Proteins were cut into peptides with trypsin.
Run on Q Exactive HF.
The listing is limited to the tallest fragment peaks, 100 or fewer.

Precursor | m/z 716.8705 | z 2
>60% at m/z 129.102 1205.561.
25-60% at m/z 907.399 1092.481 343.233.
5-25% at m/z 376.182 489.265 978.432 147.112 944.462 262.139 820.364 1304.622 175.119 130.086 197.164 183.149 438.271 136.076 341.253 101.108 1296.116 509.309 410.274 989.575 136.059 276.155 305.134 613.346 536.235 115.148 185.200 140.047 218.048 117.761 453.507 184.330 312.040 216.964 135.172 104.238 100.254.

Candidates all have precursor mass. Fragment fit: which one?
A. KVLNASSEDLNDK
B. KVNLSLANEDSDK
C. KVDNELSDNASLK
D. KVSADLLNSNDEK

Final answer: A, KVLNASSEDLNDK. Matched b and y ions per candidate: 12 for A, 5 for B, 3 for C and 4 for D.

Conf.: 0.99
What each peak is: 101.108 a1, 129.102 y1-H2O, 130.086 y1-NH3, 147.112 y1, 262.139 y2, 341.253 b3, 376.182 y3, 438.271 b4-NH3, 489.265 y4, 509.309 b5-NH3, 820.364 y7, 907.399 y8, 944.462 b9, 978.432 y9, 1092.481 y10, 1205.561 y11, 1304.622 y12